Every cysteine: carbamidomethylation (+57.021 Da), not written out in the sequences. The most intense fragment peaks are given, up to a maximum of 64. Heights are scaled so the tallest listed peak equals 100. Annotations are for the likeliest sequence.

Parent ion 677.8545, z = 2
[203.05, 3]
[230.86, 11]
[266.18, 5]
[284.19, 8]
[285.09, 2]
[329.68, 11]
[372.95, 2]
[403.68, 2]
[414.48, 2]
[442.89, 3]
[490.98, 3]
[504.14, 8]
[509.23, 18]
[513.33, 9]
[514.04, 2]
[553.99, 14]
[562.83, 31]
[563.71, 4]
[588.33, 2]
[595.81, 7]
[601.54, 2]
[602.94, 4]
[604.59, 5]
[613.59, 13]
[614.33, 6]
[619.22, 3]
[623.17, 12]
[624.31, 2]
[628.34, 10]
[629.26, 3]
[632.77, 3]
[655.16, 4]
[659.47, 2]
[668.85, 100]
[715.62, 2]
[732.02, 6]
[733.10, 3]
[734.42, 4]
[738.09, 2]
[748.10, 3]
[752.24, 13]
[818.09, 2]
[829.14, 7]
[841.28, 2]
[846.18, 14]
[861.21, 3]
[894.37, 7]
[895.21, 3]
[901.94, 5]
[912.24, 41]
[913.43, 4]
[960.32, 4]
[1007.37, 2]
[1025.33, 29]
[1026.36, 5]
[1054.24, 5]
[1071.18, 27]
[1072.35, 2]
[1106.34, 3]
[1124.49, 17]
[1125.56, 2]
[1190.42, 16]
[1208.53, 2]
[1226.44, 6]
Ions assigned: a2 at 203.05, b2 at 230.86, y2 at 284.19, b4 at 442.89, y8-H2O 2+ at 504.14, y4 at 509.23, y8 2+ at 513.33, y9 2+ at 562.83, b5 at 602.94, y5 at 623.17, y5 M+1 at 624.31, y10 2+ at 628.34, precursor-H2O 2+ at 668.85, b6 at 732.02, b6 M+1 at 733.10, y6 at 752.24, b7-NH3 at 829.14, b7 at 846.18, y7-H2O at 894.37, y7 at 912.24, y7 M+1 at 913.43, y8-H2O at 1007.37, y8 at 1025.33, y8 M+1 at 1026.36, b9-NH3 at 1054.24, b9 at 1071.18, b9 M+1 at 1072.35, y9-H2O at 1106.34, y9 at 1124.49, y9 M+1 at 1125.56, b10-H2O at 1190.42, b10 at 1208.53
Rank 1: VMVICENPKHK
Confidence: 99%
Other candidates: none in contention
Formula: C58H99N17O16S2; Error: +3.5 ppm; Intensity explained: 77%; Backbone bonds with an ion: 9 of 10; Organism: Trichococcus patagoniensis; Precursor neutral mass: 1353.694 Da; Order taken from the database: P8-K9

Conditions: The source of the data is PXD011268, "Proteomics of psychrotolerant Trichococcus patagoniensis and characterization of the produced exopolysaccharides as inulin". The analysed material came from Trichococcus patagoniensis. Experimental condition: strain: DSM 18806T; material: cells; treatment: growth at 0 °C; extract: French press lysate, in-gel tryptic digest; fraction: gel slice d. Protein digestion was performed with trypsin. Instrument: LTQ Orbitrap; fragmentation: CID. Fragment tolerance: 0.5 m/z.